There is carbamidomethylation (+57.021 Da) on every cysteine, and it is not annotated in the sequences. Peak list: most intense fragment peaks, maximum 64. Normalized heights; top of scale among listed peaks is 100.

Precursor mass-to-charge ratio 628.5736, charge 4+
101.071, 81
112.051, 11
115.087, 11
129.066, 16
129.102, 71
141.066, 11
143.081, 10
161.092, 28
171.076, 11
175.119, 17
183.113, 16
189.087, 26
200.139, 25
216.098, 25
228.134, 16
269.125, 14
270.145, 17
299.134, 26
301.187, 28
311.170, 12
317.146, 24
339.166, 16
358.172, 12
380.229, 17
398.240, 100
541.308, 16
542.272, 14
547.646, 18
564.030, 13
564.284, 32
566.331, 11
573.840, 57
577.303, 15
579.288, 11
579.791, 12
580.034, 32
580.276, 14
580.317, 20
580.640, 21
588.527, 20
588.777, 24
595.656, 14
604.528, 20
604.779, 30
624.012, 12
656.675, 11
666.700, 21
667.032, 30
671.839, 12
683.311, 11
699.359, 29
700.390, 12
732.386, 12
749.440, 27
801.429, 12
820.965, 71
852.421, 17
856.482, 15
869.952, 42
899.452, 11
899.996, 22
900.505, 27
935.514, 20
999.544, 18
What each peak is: none made
Top hit: unknown
Neutral mass: 2510.265 Da

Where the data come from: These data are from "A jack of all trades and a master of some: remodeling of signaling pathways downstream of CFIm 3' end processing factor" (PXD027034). The sample originates from Homo sapiens. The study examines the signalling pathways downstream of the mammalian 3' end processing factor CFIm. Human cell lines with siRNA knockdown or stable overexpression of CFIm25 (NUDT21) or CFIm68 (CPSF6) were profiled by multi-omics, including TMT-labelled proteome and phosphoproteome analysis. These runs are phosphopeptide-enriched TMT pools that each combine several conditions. Recorded for this sample: material: cultured cells (cell line). MS instrument: Q Exactive HF.